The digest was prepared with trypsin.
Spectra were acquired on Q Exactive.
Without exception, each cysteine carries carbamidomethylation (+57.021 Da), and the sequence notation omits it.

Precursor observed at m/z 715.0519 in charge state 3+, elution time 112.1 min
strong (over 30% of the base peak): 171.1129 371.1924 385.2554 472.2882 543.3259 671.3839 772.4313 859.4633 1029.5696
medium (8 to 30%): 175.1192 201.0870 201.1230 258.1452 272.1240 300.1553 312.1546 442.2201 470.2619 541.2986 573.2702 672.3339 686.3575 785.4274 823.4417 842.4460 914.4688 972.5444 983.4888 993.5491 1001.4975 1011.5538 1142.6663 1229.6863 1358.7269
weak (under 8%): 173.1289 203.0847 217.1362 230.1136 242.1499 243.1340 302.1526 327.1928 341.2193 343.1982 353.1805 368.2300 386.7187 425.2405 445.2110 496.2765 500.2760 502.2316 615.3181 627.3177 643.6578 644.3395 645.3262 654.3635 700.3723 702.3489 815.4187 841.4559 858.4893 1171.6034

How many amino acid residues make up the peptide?
It has 21 residues.

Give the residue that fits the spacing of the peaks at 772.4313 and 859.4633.
The residue mass of serine (S) is 87.0320, which matches the gap of 87.0320.

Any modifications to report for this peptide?
No, none to report.

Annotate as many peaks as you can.
175.1192 -> y1 +R; 385.2554 -> y3 +PI; 472.2882 -> y4 +S; 543.3259 -> y5 +A; 671.3839 -> y6 +Q; 772.4313 -> y7 +T; 386.7187 -> y7(2+); 859.4633 -> y8 +S; 972.5444 -> y9 +L; 1029.5696 -> y10 +G; 171.1129 -> b2 +VA; 300.1553 -> b3 +E; 1001.4975 -> b10; 1171.6034 -> b12 +LG; 368.2300 -> y3-NH3; 654.3635 -> y6-NH3; 327.1928 -> y6-H2O(2+); 841.4559 -> y8-H2O; 1011.5538 -> y10-H2O; 983.4888 -> b10-H2O; 173.1289 -> internal-LS-CO; 201.0870 -> internal-AE; 201.1230 -> internal-LS; 203.0847 -> internal-AM; 230.1136 -> internal-TQ; 242.1499 -> internal-ALG; 243.1340 -> internal-IE; 258.1452 -> internal-SVA; 302.1526 -> internal-VAM; 371.1924 -> internal-EALG; 445.2110 -> internal-AMIE

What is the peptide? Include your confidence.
{"VAESVAMIEALGLSTQASPIR": 0.99}